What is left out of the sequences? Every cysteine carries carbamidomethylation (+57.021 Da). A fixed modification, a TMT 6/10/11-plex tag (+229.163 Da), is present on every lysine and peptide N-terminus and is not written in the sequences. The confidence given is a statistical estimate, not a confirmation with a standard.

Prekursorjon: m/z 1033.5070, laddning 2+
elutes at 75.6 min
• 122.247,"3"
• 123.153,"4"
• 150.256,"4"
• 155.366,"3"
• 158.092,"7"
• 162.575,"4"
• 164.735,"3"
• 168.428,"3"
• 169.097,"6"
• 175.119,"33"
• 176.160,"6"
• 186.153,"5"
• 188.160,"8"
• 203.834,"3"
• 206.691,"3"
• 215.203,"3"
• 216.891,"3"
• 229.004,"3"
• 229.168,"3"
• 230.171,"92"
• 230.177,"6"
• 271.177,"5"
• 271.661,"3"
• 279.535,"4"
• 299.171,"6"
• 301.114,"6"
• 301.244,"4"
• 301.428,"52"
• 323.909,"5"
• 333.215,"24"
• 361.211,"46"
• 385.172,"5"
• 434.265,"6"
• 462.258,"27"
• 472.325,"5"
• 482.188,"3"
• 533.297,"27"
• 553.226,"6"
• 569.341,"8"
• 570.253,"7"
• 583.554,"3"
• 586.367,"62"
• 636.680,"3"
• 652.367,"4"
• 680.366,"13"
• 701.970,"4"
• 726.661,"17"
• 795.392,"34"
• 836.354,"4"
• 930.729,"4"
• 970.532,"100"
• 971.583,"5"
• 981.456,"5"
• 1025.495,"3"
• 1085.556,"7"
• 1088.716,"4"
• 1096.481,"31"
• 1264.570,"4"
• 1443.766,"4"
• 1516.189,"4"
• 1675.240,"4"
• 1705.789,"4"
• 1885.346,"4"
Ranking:
1) MTAFDADDPATDNALLR, 0.99
PTMs: only the fixed ones | Formula: C85[13C]4H141N22[15N]O31S | Monoisotopic mass: 2064.9989 Da | Error: +0.3 ppm | Matched intensity: 73% | Bonds covered: 11 of 16 | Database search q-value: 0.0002 | Order not fixed by the main ion series: A6-D7, P9-A10, T11-D12, A14-L16
Peak annotations: 175.119 (y1); 472.325 (y4); 586.367 (y5); 970.532 (y9); 1085.556 (y10); 1705.789 (y16); 361.211 (b1); 462.258 (b2); 533.297 (b3); 680.366 (b4); 795.392 (b5); 981.456 (b7); 1096.481 (b8); 1264.570 (b10); 158.092 (y1-17); 271.177 (y2-17); 569.341 (y5-17); 333.215 (a1); 434.265 (a2); 652.367 (a4); 169.097 (int. PA); 299.171 (int. NAL); 301.114 (int. DNA); 385.172 (int. DPAT); 570.253 (int. PATDNA); 230.171 (intact tag)

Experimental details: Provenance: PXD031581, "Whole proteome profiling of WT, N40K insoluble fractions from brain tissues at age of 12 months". The biological material was derived from Mus musculus. The protease here was trypsin. Run on Q Exactive HF, fragmented with HCD.